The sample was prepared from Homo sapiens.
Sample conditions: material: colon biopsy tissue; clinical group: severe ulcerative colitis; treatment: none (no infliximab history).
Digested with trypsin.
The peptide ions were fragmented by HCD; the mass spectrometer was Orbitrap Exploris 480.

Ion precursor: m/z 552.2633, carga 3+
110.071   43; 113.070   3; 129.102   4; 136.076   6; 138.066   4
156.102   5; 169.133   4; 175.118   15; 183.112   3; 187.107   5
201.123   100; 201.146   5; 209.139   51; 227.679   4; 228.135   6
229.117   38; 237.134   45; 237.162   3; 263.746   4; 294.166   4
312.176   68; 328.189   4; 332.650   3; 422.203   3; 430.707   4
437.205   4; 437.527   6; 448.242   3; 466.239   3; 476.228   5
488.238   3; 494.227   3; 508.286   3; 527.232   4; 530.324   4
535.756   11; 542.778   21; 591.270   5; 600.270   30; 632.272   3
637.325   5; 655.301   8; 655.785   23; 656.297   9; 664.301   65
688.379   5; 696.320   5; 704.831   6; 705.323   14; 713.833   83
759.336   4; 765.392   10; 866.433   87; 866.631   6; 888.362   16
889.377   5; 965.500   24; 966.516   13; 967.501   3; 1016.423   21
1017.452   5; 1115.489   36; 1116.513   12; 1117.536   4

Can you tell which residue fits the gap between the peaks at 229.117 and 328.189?
Observed 99.072, residue mass 99.068, matched to valine (V).

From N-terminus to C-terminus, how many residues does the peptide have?
Its length is 13 residues.

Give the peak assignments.
175.118 y1 +R; 312.176 y2 +H; 535.756 y8 2+; 600.270 y9 2+ +E; 664.301 y10 2+ +Q; 713.833 y11 2+ +V; 476.228 y11 3+; 229.117 b2 +DI; 328.189 b3 +V; 294.166 y2-H2O; 527.232 y8-NH3 2+; 591.270 y9-H2O 2+; 655.301 y10-H2O 2+; 655.785 y10-NH3 2+; 704.831 y11-H2O 2+; 705.323 y11-NH3 2+; 201.123 a2; 228.135 internal-VQ; 110.071 imm H

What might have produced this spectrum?
DIVQETQREEDHR
Chance of being right: 0.99
Probably co-isolated: HVTQEFVSR, charge 2, m/z 551.78; its peaks: 237.134 b2; 466.239 b4; 508.286 y4; 637.325 y5; 866.433 y7; 965.500 y8